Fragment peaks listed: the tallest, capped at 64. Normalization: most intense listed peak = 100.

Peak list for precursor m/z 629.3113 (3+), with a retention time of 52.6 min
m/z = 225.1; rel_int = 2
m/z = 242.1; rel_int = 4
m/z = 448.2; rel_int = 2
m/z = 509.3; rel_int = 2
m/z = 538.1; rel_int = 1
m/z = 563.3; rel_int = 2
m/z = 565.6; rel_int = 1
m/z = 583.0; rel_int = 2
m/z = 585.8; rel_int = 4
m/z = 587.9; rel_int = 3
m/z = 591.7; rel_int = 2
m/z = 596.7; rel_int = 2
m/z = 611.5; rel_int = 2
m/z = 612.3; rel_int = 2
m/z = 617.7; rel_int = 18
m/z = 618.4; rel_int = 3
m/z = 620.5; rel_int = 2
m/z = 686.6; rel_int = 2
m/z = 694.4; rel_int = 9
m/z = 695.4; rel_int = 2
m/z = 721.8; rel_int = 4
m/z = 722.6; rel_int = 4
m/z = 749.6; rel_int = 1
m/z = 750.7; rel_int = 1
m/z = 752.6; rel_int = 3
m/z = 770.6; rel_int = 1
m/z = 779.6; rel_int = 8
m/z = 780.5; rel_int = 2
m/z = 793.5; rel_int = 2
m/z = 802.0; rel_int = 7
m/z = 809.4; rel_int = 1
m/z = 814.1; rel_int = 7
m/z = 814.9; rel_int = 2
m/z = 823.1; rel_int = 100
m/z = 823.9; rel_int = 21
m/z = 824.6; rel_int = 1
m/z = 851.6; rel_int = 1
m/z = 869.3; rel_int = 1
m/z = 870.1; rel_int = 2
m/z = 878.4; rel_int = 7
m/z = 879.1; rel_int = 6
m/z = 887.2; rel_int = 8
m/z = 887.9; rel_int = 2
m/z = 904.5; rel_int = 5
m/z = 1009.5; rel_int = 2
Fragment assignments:
- y6, 694.4
- y7, 793.5
- y12²⁺, 686.6
- y13²⁺, 721.8
- y14²⁺, 779.6
- y15²⁺, 823.1
- y16²⁺, 887.2
- b2, 242.1
- b11-H2O²⁺, 587.9
- y6 M+1, 695.4
Best hit: LQSDASFKDTVMDTISK, 99%
Modified residues: none
Precursor error: -1.0 ppm
Matched intensity: 53%
Bond coverage: 7 of 16
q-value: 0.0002
Precursor neutral mass: 1884.912 Da
Stretches of unproven order: S6-T10, M12-K17

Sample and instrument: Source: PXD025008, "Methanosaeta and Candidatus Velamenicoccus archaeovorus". Experimental condition: run type: fraction series; organism: Methanosaeta and Candidatus Velamenicoccus archaeovorus (enrichment culture); material: cells; medium: methanogenic medium with limonene as carbon source; extract: 10 000 S pellet (10kS cells); fraction: gel slice 04. Digestion enzyme: trypsin. Spectra were acquired by CID fragmentation; the instrument was LTQ Orbitrap Velos. Expect fragment mass errors of up to 0.5 m/z.